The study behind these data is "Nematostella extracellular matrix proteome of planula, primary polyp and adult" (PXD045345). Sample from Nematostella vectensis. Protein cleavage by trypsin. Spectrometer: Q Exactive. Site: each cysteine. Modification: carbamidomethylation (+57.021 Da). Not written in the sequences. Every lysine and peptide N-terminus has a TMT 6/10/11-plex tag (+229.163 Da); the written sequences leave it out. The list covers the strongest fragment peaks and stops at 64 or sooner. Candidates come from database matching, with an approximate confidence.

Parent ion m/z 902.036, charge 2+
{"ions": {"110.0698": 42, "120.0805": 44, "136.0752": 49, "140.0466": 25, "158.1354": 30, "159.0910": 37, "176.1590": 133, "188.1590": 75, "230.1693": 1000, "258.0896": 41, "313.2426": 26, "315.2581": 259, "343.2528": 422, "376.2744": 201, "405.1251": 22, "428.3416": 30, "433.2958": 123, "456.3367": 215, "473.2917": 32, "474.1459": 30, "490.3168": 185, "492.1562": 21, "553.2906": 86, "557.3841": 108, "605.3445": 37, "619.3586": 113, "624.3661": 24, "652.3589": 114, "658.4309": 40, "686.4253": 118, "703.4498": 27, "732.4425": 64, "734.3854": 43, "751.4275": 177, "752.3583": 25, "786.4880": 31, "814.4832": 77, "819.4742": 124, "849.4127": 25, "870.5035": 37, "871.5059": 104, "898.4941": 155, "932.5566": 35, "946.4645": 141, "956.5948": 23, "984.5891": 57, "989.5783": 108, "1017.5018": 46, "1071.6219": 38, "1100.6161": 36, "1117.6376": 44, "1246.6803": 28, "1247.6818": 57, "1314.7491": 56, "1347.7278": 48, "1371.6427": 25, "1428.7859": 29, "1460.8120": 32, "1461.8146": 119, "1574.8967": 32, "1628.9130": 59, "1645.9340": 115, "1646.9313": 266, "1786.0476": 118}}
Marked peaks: 376.2744: y1 | 490.3168: y2 | 619.3586: y3 | 732.4425: y4 | 819.4742: y5 | 932.5566: y6 | 989.5783: y7 | 1117.6376: y8 | 1246.6803: y9 | 1347.7278: y10 | 1460.8120: y11 | 343.2528: b1 | 456.3367: b2 | 557.3841: b3 | 686.4253: b4 | 814.4832: b5 | 871.5059: b6 | 984.5891: b7 | 1071.6219: b8 | 473.2917: y2-NH3 | 1100.6161: y8-NH3 | 315.2581: a1 | 428.3416: a2 | 658.4309: a4 | 786.4880: a5 | 956.5948: a7 | 230.1693: whole tag
Suggested sequence: ILTEQGLSLENK (confident)
PTMs: only the fixed ones
Molecular formula: C74[13C]8H141N17[15N]2O25
Theoretical neutral mass: 1802.0555 Da
From protein: Pteridine reductase (NEMVEDRAFT_v1g203195, A7RWI1)
Location: 228-239
Neutral mass: 1802.057 Da
Order not fixed by the main ion series: none